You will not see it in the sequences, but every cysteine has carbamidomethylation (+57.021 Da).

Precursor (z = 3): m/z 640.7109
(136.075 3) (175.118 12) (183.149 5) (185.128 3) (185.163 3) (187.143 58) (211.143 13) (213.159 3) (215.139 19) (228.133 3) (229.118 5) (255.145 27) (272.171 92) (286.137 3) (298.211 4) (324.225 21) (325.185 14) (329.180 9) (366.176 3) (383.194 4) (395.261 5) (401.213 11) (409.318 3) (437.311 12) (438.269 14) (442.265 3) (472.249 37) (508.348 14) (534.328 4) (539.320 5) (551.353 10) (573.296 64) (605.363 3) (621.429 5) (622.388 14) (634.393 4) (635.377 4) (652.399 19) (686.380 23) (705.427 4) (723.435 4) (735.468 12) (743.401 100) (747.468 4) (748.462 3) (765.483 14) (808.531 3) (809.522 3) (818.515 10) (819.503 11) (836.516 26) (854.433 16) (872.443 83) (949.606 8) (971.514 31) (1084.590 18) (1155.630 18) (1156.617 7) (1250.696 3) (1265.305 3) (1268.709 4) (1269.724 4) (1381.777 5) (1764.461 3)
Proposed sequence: TLNPLLIALVEGLTAEPR
Estimated confidence: 99%
Lower-ranked matches: none
Mods: none; Chemical formula: C87H150N22O26; Calculated mass: 1919.1092 Da; Precursor error: +0.9 ppm; Intensity explained: 89%; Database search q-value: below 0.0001; Organism: Mytilus edulis; Precursor neutral mass: 1919.111 Da; Order not shown by the fragments: T1-L2, P4-L5
Assignments: 175.12 [y1] | 183.15 [int PL-CO] | 185.13 [int IA] | 185.16 [int LV-CO] | 187.14 [a2] | 211.14 [int PL] | 213.16 [int LV] | 215.14 [b2] | 228.13 [int LN] | 229.12 [int VE] | 255.15 [y2-NH3] | 272.17 [y2] | 286.14 [int VEG] | 298.21 [int LIA] | 324.23 [int PLL] | 325.19 [int LNP] | 329.18 [b3] | 401.21 [y3] | 437.31 [int PLLI] | 438.27 [int LNPL] | 472.25 [y4] | 508.35 [int PLLIA] | 539.32 [b5] | 573.30 [y5] | 621.43 [int PLLIAL] | 634.39 [b6-H2O] | 635.38 [b6-NH3] | 652.40 [b6] | 686.38 [y6] | 743.40 [y7] | 747.47 [b7-H2O] | 748.46 [b7-NH3] | 765.48 [b7] | 808.53 [a8] | 818.52 [b8-H2O] | 836.52 [b8] | 854.43 [y8-H2O] | 872.44 [y8] | 949.61 [b9] | 971.51 [y9] | 1084.59 [y10] | 1155.63 [y11] | 1250.70 [y12-H2O] | 1268.71 [y12]

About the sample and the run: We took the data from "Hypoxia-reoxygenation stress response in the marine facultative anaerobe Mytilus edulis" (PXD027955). The sample originates from Mytilus edulis. The sample was digested using trypsin. The experiment used Q Exactive as its mass spectrometer.